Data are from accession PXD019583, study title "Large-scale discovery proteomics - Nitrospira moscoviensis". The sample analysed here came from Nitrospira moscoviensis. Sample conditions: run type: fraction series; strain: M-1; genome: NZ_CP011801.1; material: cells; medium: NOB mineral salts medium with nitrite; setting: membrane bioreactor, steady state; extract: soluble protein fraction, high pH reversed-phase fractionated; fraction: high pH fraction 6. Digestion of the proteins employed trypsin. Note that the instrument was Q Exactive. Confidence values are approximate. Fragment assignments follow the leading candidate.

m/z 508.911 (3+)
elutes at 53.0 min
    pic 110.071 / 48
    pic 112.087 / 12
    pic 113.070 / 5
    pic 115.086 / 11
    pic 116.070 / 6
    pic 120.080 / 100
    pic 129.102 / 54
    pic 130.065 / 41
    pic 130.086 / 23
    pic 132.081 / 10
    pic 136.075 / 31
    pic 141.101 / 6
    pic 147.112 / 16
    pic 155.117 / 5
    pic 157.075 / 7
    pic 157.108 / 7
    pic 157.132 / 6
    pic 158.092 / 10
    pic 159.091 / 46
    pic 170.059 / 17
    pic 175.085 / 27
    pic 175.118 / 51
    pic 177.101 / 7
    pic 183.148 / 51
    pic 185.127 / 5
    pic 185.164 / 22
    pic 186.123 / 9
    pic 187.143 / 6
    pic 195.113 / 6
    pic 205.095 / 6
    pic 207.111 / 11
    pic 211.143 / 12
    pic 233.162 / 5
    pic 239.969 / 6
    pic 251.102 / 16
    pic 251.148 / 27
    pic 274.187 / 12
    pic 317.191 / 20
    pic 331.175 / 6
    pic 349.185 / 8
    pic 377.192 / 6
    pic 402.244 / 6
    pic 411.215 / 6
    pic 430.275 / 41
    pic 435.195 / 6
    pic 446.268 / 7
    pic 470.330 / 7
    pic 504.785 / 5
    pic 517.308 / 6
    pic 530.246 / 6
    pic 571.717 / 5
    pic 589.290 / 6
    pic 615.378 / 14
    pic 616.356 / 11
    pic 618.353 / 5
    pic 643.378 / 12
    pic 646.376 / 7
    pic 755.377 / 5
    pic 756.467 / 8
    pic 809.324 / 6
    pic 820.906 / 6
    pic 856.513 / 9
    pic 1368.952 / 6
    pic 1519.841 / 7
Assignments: 112.09 (imm R-17); 136.08 (imm Y); 157.11 (y1-18); 158.09 (y1-17); 159.09 (imm W); 175.12 (y1); 251.10 (a2); 317.19 (y3); 430.28 (y4); 435.20 (b3); 616.36 (y5)
Proposed sequence: DYRPEM(+15.99)TWLAAR (prob. 90%)
Modifications: oxidation on M6
Molecular formula: C67H101N19O20S
Source protein: Glutathionylspermidine synthase pre-ATP-grasp-like domain-containing protein (NITMOv2_4077, A0A0K2GHR0)
Protein positions: 209-220
Residues whose order the peaks leave open: D1-R3, P4-T7